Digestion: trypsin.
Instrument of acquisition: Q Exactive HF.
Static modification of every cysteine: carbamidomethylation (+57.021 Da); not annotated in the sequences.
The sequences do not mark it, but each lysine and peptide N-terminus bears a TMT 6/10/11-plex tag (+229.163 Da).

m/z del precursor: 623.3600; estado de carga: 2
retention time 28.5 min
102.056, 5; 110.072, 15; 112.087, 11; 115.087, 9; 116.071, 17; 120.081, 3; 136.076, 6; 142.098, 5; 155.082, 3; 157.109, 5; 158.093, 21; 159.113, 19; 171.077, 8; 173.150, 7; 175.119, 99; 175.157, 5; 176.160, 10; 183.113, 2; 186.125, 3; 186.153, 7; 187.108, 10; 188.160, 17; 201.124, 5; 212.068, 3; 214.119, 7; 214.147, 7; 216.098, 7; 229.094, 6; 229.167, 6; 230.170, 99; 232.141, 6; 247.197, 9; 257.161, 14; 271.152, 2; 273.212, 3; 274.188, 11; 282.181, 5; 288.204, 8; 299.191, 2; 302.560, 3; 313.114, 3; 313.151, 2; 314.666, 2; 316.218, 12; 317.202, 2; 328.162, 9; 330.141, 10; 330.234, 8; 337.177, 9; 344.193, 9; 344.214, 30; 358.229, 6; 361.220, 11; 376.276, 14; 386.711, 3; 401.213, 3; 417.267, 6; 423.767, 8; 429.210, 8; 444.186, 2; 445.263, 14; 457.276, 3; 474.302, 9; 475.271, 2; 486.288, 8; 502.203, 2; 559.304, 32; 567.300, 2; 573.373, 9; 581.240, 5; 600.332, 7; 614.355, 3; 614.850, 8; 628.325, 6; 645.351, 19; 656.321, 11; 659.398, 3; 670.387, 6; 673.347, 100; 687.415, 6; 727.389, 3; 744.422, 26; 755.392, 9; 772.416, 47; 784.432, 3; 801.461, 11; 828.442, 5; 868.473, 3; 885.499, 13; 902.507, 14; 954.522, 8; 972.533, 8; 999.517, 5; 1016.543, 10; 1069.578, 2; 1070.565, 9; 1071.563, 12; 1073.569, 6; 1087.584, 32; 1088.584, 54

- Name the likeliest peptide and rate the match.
  NTNNVISVR, 99%

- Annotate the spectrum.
  175.12 [y1] | 274.19 [y2] | 361.22 [y3] | 474.30 [y4] | 573.37 [y5] | 687.42 [y6] | 801.46 [y7] | 902.51 [y8] | 344.21 [b1] | 445.26 [b2] | 559.30 [b3] | 673.35 [b4] | 772.42 [b5] | 885.50 [b6] | 972.53 [b7] | 157.11 [y1-H2O] | 158.09 [y1-NH3] | 257.16 [y2-NH3] | 344.19 [y3-NH3] | 457.28 [y4-NH3] | 670.39 [y6-NH3] | 784.43 [y7-NH3] | 656.32 [b4-NH3] | 755.39 [b5-NH3] | 868.47 [b6-NH3] | 954.52 [b7-H2O] | 316.22 [a1] | 417.27 [a2] | 645.35 [a4] | 744.42 [a5] | 614.36 [parent-H2O²⁺] | 614.85 [parent-NH3²⁺] | 159.11 [SV-CO internal] | 183.11 [IS-H2O internal] | 186.13 [NV-CO internal] | 187.11 [SV internal] | 201.12 [IS internal] | 214.12 [NV internal] | 216.10 [TN internal] | 229.09 [NN internal] | 328.16 [NNV internal] | 330.14 [TNN internal] | 429.21 [TNNV internal] | 112.09 [imm R-NH3] | 230.17 [whole tag]

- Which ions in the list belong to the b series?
  b1, b2, b3, b4, b5, b6 and b7.

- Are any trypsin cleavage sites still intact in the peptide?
  None present.